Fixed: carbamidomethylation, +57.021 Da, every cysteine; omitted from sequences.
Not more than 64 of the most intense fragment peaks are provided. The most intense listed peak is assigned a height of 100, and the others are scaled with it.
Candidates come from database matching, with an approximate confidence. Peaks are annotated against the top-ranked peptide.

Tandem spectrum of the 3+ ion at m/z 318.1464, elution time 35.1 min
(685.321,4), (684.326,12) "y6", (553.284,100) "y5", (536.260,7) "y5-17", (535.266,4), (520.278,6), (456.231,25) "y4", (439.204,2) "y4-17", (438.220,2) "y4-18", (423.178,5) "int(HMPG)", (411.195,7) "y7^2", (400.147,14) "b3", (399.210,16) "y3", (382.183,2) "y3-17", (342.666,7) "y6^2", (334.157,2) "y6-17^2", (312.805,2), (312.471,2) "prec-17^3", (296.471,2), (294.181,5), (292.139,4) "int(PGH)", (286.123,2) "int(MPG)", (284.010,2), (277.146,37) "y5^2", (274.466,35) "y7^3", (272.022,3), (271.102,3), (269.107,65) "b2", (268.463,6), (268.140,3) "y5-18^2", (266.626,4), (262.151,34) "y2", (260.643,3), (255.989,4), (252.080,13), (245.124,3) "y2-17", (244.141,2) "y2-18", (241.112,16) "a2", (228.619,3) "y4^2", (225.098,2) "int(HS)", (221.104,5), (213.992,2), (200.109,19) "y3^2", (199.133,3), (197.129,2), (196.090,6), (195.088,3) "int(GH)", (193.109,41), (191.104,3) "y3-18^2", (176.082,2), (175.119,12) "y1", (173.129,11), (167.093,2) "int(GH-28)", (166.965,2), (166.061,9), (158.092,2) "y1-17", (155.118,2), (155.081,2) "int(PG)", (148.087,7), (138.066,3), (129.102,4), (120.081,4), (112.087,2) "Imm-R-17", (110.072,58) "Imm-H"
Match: MHMPGHSR, very high
PTMs: none; Calculated monoisotopic mass: 951.4167 Da; Precursor mass error: +0.7 ppm; Bonds covered: 7 of 7; From protein: Acyl-coenzyme A thioesterase MBLAC2 (MBLAC2, Q68D91); Protein's organism: Homo sapiens; Measured neutral mass: 951.417 Da; Stretches of unproven order: none

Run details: The sample was taken from Homo sapiens. Ions fragmented via HCD.